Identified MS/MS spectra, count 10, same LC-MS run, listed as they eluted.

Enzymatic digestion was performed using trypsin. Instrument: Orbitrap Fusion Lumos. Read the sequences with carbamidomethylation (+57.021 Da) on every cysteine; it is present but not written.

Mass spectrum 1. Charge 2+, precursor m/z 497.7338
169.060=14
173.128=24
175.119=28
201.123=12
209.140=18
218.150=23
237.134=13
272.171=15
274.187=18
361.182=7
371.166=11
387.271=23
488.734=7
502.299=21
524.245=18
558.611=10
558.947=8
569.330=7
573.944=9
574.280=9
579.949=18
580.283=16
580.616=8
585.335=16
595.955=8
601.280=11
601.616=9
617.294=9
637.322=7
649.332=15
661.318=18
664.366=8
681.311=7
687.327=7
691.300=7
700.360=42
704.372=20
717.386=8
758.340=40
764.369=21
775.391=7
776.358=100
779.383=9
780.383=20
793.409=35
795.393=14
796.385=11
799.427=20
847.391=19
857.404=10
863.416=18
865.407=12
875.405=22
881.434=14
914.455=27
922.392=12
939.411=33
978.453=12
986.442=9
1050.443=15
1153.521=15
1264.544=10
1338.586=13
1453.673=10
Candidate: ENNLYEGR
Match confidence: probable
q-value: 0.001
Neutral mass: 993.453 Da
Peak assignments:
169.060=14 (?)
173.128=24 (?)
175.119=28 (y1)
201.123=12 (?)
209.140=18 (?)
218.150=23 (?)
237.134=13 (?)
272.171=15 (?)
274.187=18 (?)
361.182=7 (y3)
371.166=11 (?)
387.271=23 (?)
488.734=7 (?)
502.299=21 (?)
524.245=18 (y4)
558.611=10 (?)
558.947=8 (?)
569.330=7 (?)
573.944=9 (?)
574.280=9 (?)
579.949=18 (?)
580.283=16 (?)
580.616=8 (?)
585.335=16 (?)
595.955=8 (?)
601.280=11 (?)
601.616=9 (?)
617.294=9 (?)
637.322=7 (y5)
649.332=15 (?)
661.318=18 (?)
664.366=8 (?)
681.311=7 (?)
687.327=7 (?)
691.300=7 (?)
700.360=42 (?)
704.372=20 (?)
717.386=8 (?)
758.340=40 (?)
764.369=21 (?)
775.391=7 (?)
776.358=100 (?)
779.383=9 (?)
780.383=20 (?)
793.409=35 (?)
795.393=14 (?)
796.385=11 (?)
799.427=20 (?)
847.391=19 (?)
857.404=10 (?)
863.416=18 (?)
865.407=12 (y7)
875.405=22 (?)
881.434=14 (?)
914.455=27 (?)
922.392=12 (?)
939.411=33 (?)
978.453=12 (?)
986.442=9 (?)
1050.443=15 (?)
1153.521=15 (?)
1264.544=10 (?)
1338.586=13 (?)
1453.673=10 (?)

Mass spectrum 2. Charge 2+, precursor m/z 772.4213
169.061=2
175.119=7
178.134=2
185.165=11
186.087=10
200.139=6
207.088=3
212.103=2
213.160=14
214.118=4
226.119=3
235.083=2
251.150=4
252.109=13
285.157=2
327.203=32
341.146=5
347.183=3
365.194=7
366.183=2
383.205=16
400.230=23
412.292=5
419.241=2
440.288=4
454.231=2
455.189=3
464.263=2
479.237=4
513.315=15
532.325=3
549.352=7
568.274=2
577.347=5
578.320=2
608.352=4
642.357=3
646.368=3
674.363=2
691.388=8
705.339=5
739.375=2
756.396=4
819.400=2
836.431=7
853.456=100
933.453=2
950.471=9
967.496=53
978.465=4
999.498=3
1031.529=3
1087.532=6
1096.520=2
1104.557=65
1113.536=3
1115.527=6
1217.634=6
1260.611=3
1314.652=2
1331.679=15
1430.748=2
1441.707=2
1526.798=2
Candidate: IVNIHNPNEIPQR
Match confidence: secure
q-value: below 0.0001
Neutral mass: 1542.828 Da
Peak assignments:
169.061=2 (?)
175.119=7 (y1)
178.134=2 (?)
185.165=11 (a2)
186.087=10 (?)
200.139=6 (?)
207.088=3 (?)
212.103=2 (int. NP)
213.160=14 (b2)
214.118=4 (int. VN)
226.119=3 (int. PQ)
235.083=2 (?)
251.150=4 (int. IH)
252.109=13 (int. HN)
285.157=2 (?)
327.203=32 (b3)
341.146=5 (int. PNE)
347.183=3 (?)
365.194=7 (int. NIH)
366.183=2 (?)
383.205=16 (y3-NH3)
400.230=23 (y3)
412.292=5 (a4)
419.241=2 (?)
440.288=4 (b4)
454.231=2 (int. PNEI)
455.189=3 (int. NPNE)
464.263=2 (int. VNIH)
479.237=4 (int. NIHN)
513.315=15 (y4)
532.325=3 (?)
549.352=7 (a5)
568.274=2 (?)
577.347=5 (b5)
578.320=2 (?)
608.352=4 (?)
642.357=3 (y5)
646.368=3 (?)
674.363=2 (b6-NH3)
691.388=8 (b6)
705.339=5 (?)
739.375=2 (y6-NH3)
756.396=4 (y6)
819.400=2 (?)
836.431=7 (y7-NH3)
853.456=100 (y7)
933.453=2 (?)
950.471=9 (y8-NH3)
967.496=53 (y8)
978.465=4 (?)
999.498=3 (?)
1031.529=3 (b9)
1087.532=6 (y9-NH3)
1096.520=2 (?)
1104.557=65 (y9)
1113.536=3 (?)
1115.527=6 (?)
1217.634=6 (y10)
1260.611=3 (?)
1314.652=2 (y11-NH3)
1331.679=15 (y11)
1430.748=2 (y12)
1441.707=2 (?)
1526.798=2 (?)
Looks chimeric with: GQVFNYNNPNHLK [z=2] - b2 186.087, b3 285.157, y5 608.352, y8 999.498, y9 1113.536, y10 1260.611

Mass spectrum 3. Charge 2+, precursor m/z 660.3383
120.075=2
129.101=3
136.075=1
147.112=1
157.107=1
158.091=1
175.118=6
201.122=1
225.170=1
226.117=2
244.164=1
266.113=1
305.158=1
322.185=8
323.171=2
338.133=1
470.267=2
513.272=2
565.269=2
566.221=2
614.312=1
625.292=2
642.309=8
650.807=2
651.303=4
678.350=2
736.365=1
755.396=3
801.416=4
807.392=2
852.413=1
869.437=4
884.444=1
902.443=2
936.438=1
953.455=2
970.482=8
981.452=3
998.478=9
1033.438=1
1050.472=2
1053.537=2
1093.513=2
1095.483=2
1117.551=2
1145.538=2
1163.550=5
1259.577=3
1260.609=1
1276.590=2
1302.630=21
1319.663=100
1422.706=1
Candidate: RLNEEINEFR
Match confidence: secure
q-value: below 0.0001
Neutral mass: 1318.662 Da
Peak assignments:
120.075=2 (?)
129.101=3 (?)
136.075=1 (?)
147.112=1 (?)
157.107=1 (y1-H2O)
158.091=1 (y1-NH3)
175.118=6 (y1)
201.122=1 (?)
225.170=1 (?)
226.117=2 (?)
244.164=1 (?)
266.113=1 (?)
305.158=1 (y2-NH3)
322.185=8 (y2)
323.171=2 (?)
338.133=1 (?)
470.267=2 (?)
513.272=2 (b4)
565.269=2 (y4)
566.221=2 (?)
614.312=1 (?)
625.292=2 (b5-NH3)
642.309=8 (b5)
650.807=2 (?)
651.303=4 (?)
678.350=2 (y5)
736.365=1 (?)
755.396=3 (b6)
801.416=4 (?)
807.392=2 (y6)
852.413=1 (b7-NH3)
869.437=4 (b7)
884.444=1 (?)
902.443=2 (?)
936.438=1 (y7)
953.455=2 (?)
970.482=8 (a8)
981.452=3 (b8-NH3)
998.478=9 (b8)
1033.438=1 (y8-NH3)
1050.472=2 (y8)
1053.537=2 (?)
1093.513=2 (?)
1095.483=2 (?)
1117.551=2 (a9)
1145.538=2 (b9)
1163.550=5 (y9)
1259.577=3 (?)
1260.609=1 (?)
1276.590=2 (?)
1302.630=21 (?)
1319.663=100 (prec)
1422.706=1 (?)

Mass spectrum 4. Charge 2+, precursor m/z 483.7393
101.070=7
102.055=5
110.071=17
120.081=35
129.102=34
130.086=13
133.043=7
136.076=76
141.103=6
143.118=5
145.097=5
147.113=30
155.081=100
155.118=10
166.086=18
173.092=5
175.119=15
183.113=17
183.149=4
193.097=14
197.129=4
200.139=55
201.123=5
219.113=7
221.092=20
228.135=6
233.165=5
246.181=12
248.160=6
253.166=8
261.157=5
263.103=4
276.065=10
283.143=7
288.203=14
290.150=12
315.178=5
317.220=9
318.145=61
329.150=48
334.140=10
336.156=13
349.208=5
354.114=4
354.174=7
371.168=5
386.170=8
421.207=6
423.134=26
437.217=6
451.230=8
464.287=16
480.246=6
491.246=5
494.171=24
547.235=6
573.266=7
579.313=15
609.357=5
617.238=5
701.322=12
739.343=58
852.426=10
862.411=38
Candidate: NLCDFAVK
Match confidence: secure
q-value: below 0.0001
Neutral mass: 965.464 Da
Peak assignments:
101.070=7 (?)
102.055=5 (?)
110.071=17 (?)
120.081=35 (Imm-F)
129.102=34 (y1-H2O)
130.086=13 (y1-NH3)
133.043=7 (Imm-C(cam))
136.076=76 (?)
141.103=6 (?)
143.118=5 (?)
145.097=5 (?)
147.113=30 (y1)
155.081=100 (?)
155.118=10 (?)
166.086=18 (?)
173.092=5 (?)
175.119=15 (?)
183.113=17 (?)
183.149=4 (?)
193.097=14 (?)
197.129=4 (?)
200.139=55 (a2)
201.123=5 (?)
219.113=7 (?)
221.092=20 (?)
228.135=6 (b2)
233.165=5 (?)
246.181=12 (y2)
248.160=6 (?)
253.166=8 (?)
261.157=5 (?)
263.103=4 (?)
276.065=10 (?)
283.143=7 (?)
288.203=14 (?)
290.150=12 (?)
315.178=5 (?)
317.220=9 (y3)
318.145=61 (?)
329.150=48 (?)
334.140=10 (int. DFA)
336.156=13 (?)
349.208=5 (?)
354.114=4 (?)
354.174=7 (?)
371.168=5 (?)
386.170=8 (?)
421.207=6 (?)
423.134=26 (int. CDF)
437.217=6 (?)
451.230=8 (?)
464.287=16 (y4)
480.246=6 (?)
491.246=5 (?)
494.171=24 (int. CDFA)
547.235=6 (?)
573.266=7 (?)
579.313=15 (y5)
609.357=5 (?)
617.238=5 (?)
701.322=12 (?)
739.343=58 (y6)
852.426=10 (y7)
862.411=38 (?)

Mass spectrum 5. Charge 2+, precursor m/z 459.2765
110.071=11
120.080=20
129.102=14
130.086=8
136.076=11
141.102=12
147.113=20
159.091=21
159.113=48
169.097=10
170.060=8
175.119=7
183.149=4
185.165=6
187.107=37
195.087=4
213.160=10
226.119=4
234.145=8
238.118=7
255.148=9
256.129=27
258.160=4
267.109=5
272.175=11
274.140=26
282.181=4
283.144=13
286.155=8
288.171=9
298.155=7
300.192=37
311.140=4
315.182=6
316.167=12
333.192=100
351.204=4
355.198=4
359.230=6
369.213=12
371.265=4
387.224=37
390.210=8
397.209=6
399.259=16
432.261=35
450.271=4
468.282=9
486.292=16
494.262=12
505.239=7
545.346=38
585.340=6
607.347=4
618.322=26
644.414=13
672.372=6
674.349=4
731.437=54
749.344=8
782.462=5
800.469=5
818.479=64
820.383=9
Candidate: VSSVLVWK
Match confidence: secure
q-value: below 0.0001
Neutral mass: 916.538 Da
Peak assignments:
110.071=11 (?)
120.080=20 (?)
129.102=14 (y1-H2O)
130.086=8 (y1-NH3)
136.076=11 (?)
141.102=12 (?)
147.113=20 (y1)
159.091=21 (Imm-W)
159.113=48 (a2)
169.097=10 (b2-H2O)
170.060=8 (?)
175.119=7 (?)
183.149=4 (?)
185.165=6 (int. VL-CO)
187.107=37 (b2)
195.087=4 (?)
213.160=10 (int. VL)
226.119=4 (?)
234.145=8 (?)
238.118=7 (?)
255.148=9 (?)
256.129=27 (b3-H2O)
258.160=4 (int. VW-CO)
267.109=5 (?)
272.175=11 (?)
274.140=26 (b3)
282.181=4 (int. SVL-H2O)
283.144=13 (?)
286.155=8 (int. VW)
288.171=9 (?)
298.155=7 (?)
300.192=37 (int. SVL)
311.140=4 (?)
315.182=6 (y2-H2O)
316.167=12 (y2-NH3)
333.192=100 (y2)
351.204=4 (?)
355.198=4 (b4-H2O)
359.230=6 (?)
369.213=12 (?)
371.265=4 (?)
387.224=37 (int. SSVL)
390.210=8 (?)
397.209=6 (?)
399.259=16 (int. SVLV)
432.261=35 (y3)
450.271=4 (prec-H2O(2+))
468.282=9 (b5-H2O)
486.292=16 (b5)
494.262=12 (?)
505.239=7 (?)
545.346=38 (y4)
585.340=6 (?)
607.347=4 (?)
618.322=26 (?)
644.414=13 (y5)
672.372=6 (?)
674.349=4 (?)
731.437=54 (y6)
749.344=8 (?)
782.462=5 (?)
800.469=5 (y7-H2O)
818.479=64 (y7)
820.383=9 (?)

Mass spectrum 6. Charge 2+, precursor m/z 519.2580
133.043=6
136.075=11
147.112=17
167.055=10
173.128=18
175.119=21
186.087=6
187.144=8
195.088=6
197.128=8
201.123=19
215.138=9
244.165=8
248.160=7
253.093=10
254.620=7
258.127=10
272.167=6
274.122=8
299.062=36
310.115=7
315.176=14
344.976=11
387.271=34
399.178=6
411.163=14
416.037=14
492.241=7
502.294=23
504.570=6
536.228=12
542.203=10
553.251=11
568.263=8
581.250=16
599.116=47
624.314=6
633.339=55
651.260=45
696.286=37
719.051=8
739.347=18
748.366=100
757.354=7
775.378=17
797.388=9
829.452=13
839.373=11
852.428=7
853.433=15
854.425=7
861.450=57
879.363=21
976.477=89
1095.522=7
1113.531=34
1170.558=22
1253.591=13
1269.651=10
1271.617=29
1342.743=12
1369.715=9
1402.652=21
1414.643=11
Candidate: NALDLCGFK
Match confidence: probable
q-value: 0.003
Neutral mass: 1036.501 Da
Peak assignments:
133.043=6 (Imm-C(cam))
136.075=11 (?)
147.112=17 (y1)
167.055=10 (?)
173.128=18 (?)
175.119=21 (?)
186.087=6 (b2)
187.144=8 (?)
195.088=6 (?)
197.128=8 (?)
201.123=19 (?)
215.138=9 (?)
244.165=8 (?)
248.160=7 (?)
253.093=10 (?)
254.620=7 (?)
258.127=10 (?)
272.167=6 (?)
274.122=8 (?)
299.062=36 (?)
310.115=7 (?)
315.176=14 (?)
344.976=11 (?)
387.271=34 (?)
399.178=6 (?)
411.163=14 (?)
416.037=14 (?)
492.241=7 (?)
502.294=23 (?)
504.570=6 (?)
536.228=12 (?)
542.203=10 (?)
553.251=11 (?)
568.263=8 (?)
581.250=16 (?)
599.116=47 (?)
624.314=6 (y5)
633.339=55 (?)
651.260=45 (?)
696.286=37 (?)
719.051=8 (?)
739.347=18 (y6)
748.366=100 (?)
757.354=7 (?)
775.378=17 (?)
797.388=9 (?)
829.452=13 (?)
839.373=11 (?)
852.428=7 (y7)
853.433=15 (?)
854.425=7 (?)
861.450=57 (?)
879.363=21 (?)
976.477=89 (?)
1095.522=7 (?)
1113.531=34 (?)
1170.558=22 (?)
1253.591=13 (?)
1269.651=10 (?)
1271.617=29 (?)
1342.743=12 (?)
1369.715=9 (?)
1402.652=21 (?)
1414.643=11 (?)

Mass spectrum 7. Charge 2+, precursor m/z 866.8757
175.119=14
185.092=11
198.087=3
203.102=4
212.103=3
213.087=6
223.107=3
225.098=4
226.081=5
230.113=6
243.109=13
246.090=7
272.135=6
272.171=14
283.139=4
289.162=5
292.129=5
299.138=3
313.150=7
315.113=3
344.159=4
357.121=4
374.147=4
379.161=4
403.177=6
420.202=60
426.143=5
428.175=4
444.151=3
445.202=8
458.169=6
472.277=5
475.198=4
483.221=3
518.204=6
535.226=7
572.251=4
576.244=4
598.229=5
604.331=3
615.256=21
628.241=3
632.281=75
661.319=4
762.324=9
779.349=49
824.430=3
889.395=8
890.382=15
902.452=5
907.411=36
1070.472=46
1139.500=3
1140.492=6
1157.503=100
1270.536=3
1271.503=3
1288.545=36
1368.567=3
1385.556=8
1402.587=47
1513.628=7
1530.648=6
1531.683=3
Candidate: TTQNMSYQFPDMNR
Match confidence: secure
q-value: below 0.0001
Neutral mass: 1731.737 Da
Peak assignments:
175.119=14 (y1)
185.092=11 (b2-H2O)
198.087=3 (?)
203.102=4 (b2)
212.103=3 (int. TQ-H2O)
213.087=6 (int. PD)
223.107=3 (?)
225.098=4 (?)
226.081=5 (?)
230.113=6 (int. TQ)
243.109=13 (int. QN)
246.090=7 (int. NM)
272.135=6 (y2-NH3)
272.171=14 (?)
283.139=4 (?)
289.162=5 (y2)
292.129=5 (int. YQ)
299.138=3 (?)
313.150=7 (b3-H2O)
315.113=3 (?)
344.159=4 (int. TQN)
357.121=4 (?)
374.147=4 (int. QNM)
379.161=4 (int. SYQ)
403.177=6 (y3-NH3)
420.202=60 (y3)
426.143=5 (?)
428.175=4 (b4-NH3)
444.151=3 (?)
445.202=8 (b4)
458.169=6 (int. PDMN)
472.277=5 (?)
475.198=4 (int. TQNM)
483.221=3 (?)
518.204=6 (y4-NH3)
535.226=7 (y4)
572.251=4 (?)
576.244=4 (b5)
598.229=5 (?)
604.331=3 (?)
615.256=21 (y5-NH3)
628.241=3 (?)
632.281=75 (y5)
661.319=4 (?)
762.324=9 (y6-NH3)
779.349=49 (y6)
824.430=3 (?)
889.395=8 (y7-H2O)
890.382=15 (y7-NH3)
902.452=5 (?)
907.411=36 (y7)
1070.472=46 (y8)
1139.500=3 (y9-H2O)
1140.492=6 (?)
1157.503=100 (y9)
1270.536=3 (y10-H2O)
1271.503=3 (?)
1288.545=36 (y10)
1368.567=3 (?)
1385.556=8 (y11-NH3)
1402.587=47 (y11)
1513.628=7 (y12-NH3)
1530.648=6 (y12)
1531.683=3 (?)

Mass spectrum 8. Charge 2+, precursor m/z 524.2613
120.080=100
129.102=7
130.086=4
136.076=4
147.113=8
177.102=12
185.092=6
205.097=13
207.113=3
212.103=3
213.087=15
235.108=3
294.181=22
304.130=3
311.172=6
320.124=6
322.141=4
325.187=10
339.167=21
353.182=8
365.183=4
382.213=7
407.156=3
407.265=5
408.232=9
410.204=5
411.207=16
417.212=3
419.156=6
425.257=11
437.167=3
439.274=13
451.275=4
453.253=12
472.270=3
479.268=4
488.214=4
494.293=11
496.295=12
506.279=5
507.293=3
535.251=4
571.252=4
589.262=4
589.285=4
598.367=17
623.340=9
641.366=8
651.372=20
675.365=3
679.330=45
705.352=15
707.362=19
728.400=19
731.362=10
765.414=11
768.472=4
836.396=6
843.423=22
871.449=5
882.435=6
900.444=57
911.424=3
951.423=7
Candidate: FGDSFSIFK
Match confidence: secure
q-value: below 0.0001
Neutral mass: 1046.508 Da
Peak assignments:
120.080=100 (Imm-F)
129.102=7 (y1-H2O)
130.086=4 (y1-NH3)
136.076=4 (?)
147.113=8 (y1)
177.102=12 (a2)
185.092=6 (?)
205.097=13 (b2)
207.113=3 (int. SF-CO)
212.103=3 (?)
213.087=15 (?)
235.108=3 (int. SF)
294.181=22 (y2)
304.130=3 (int. SFS-H2O)
311.172=6 (?)
320.124=6 (b3)
322.141=4 (int. SFS)
325.187=10 (?)
339.167=21 (?)
353.182=8 (?)
365.183=4 (?)
382.213=7 (?)
407.156=3 (b4)
407.265=5 (y3)
408.232=9 (?)
410.204=5 (?)
411.207=16 (?)
417.212=3 (?)
419.156=6 (?)
425.257=11 (?)
437.167=3 (int. DSFS)
439.274=13 (?)
451.275=4 (?)
453.253=12 (?)
472.270=3 (?)
479.268=4 (?)
488.214=4 (?)
494.293=11 (y4)
496.295=12 (?)
506.279=5 (?)
507.293=3 (?)
535.251=4 (?)
571.252=4 (?)
589.262=4 (?)
589.285=4 (?)
598.367=17 (?)
623.340=9 (?)
641.366=8 (y5)
651.372=20 (?)
675.365=3 (?)
679.330=45 (?)
705.352=15 (?)
707.362=19 (?)
728.400=19 (y6)
731.362=10 (?)
765.414=11 (?)
768.472=4 (?)
836.396=6 (?)
843.423=22 (y7)
871.449=5 (?)
882.435=6 (y8-H2O)
900.444=57 (y8)
911.424=3 (?)
951.423=7 (?)

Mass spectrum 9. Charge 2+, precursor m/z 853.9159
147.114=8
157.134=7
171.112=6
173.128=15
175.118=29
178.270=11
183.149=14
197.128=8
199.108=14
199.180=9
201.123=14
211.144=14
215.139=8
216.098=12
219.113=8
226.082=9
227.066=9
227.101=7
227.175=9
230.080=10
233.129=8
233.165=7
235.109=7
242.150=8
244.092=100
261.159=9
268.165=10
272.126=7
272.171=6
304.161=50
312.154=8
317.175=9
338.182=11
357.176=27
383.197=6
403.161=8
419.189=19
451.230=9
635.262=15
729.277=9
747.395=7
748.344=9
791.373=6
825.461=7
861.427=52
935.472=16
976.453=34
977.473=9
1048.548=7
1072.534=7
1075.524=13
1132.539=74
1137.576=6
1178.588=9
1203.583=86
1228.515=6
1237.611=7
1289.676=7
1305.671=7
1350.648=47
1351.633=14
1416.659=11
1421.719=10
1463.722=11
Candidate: DQLFAGVDLITDDER
Match confidence: secure
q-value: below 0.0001
Neutral mass: 1705.817 Da
Peak assignments:
147.114=8 (?)
157.134=7 (?)
171.112=6 (?)
173.128=15 (?)
175.118=29 (y1)
178.270=11 (?)
183.149=14 (?)
197.128=8 (int. IT-H2O)
199.108=14 (?)
199.180=9 (int. LI-CO)
201.123=14 (?)
211.144=14 (?)
215.139=8 (int. IT)
216.098=12 (a2)
219.113=8 (int. FA)
226.082=9 (b2-H2O)
227.066=9 (b2-NH3)
227.101=7 (?)
227.175=9 (int. LI)
230.080=10 (?)
233.129=8 (?)
233.165=7 (int. LF-CO)
235.109=7 (?)
242.150=8 (int. QL)
244.092=100 (b2)
261.159=9 (int. LF)
268.165=10 (?)
272.126=7 (?)
272.171=6 (?)
304.161=50 (y2)
312.154=8 (?)
317.175=9 (?)
338.182=11 (?)
357.176=27 (b3)
383.197=6 (?)
403.161=8 (?)
419.189=19 (y3)
451.230=9 (?)
635.262=15 (y5)
729.277=9 (?)
747.395=7 (?)
748.344=9 (y6)
791.373=6 (?)
825.461=7 (?)
861.427=52 (y7)
935.472=16 (?)
976.453=34 (y8)
977.473=9 (?)
1048.548=7 (?)
1072.534=7 (?)
1075.524=13 (y9)
1132.539=74 (y10)
1137.576=6 (?)
1178.588=9 (?)
1203.583=86 (y11)
1228.515=6 (?)
1237.611=7 (?)
1289.676=7 (?)
1305.671=7 (?)
1350.648=47 (y12)
1351.633=14 (?)
1416.659=11 (?)
1421.719=10 (?)
1463.722=11 (y13)

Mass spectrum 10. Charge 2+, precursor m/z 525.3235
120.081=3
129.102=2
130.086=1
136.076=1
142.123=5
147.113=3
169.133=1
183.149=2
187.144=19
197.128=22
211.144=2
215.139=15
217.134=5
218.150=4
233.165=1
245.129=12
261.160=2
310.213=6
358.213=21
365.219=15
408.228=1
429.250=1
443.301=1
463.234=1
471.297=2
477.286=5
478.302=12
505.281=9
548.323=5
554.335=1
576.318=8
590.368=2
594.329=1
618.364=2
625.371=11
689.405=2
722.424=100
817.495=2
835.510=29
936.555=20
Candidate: ITLPFLFAK
Match confidence: secure
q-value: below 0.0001
Neutral mass: 1048.632 Da
Peak assignments:
120.081=3 (Imm-F)
129.102=2 (y1-H2O)
130.086=1 (y1-NH3)
136.076=1 (?)
142.123=5 (?)
147.113=3 (y1)
169.133=1 (?)
183.149=2 (int. LP-CO)
187.144=19 (a2)
197.128=22 (b2-H2O)
211.144=2 (int. LP)
215.139=15 (b2)
217.134=5 (int. PF-CO)
218.150=4 (y2)
233.165=1 (int. FL-CO)
245.129=12 (int. PF)
261.160=2 (int. FL)
310.213=6 (b3-H2O)
358.213=21 (int. LPF)
365.219=15 (y3)
408.228=1 (int. FLF)
429.250=1 (?)
443.301=1 (?)
463.234=1 (?)
471.297=2 (int. LPFL)
477.286=5 (?)
478.302=12 (y4)
505.281=9 (int. PFLF)
548.323=5 (?)
554.335=1 (b5-H2O)
576.318=8 (int. PFLFA)
590.368=2 (?)
594.329=1 (?)
618.364=2 (?)
625.371=11 (y5)
689.405=2 (?)
722.424=100 (y6)
817.495=2 (?)
835.510=29 (y7)
936.555=20 (y8)